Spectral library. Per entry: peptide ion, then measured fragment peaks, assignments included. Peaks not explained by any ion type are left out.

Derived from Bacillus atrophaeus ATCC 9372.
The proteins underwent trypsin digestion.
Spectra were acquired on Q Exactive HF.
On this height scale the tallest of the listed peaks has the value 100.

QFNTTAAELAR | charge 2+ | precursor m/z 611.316
87.056	9	N immonium
101.071	11	a1
120.081	15	F immonium
175.119	22	y1
188.102	5	int(NT-CO)
198.086	3	int(NT-H2O)
216.097	8	int(NT)
229.128	4	y2-NH3
246.156	13	y2
248.139	48	a2
258.123	28	b2-H2O
259.105	12	b2-NH3
262.117	3	int(FN)
276.133	19	b2
359.239	26	y3
372.167	12	b3-H2O
373.149	22	b3-NH3
390.174	4	b3
464.745	6	y9-H2O(2+)
465.236	3	y9-NH3(2+)
474.199	10	b4-NH3
488.282	20	y4
559.319	62	y5
602.308	94	precursor-H2O(2+)
630.356	84	y6
645.299	3	b6-H2O
713.386	4	y7-H2O
731.403	87	y7
832.450	48	y8
845.371	4	b8-H2O
928.480	8	y9-H2O
929.474	13	y9-NH3
946.493	100	y9
1093.556	9	y10
Probability correct: 0.99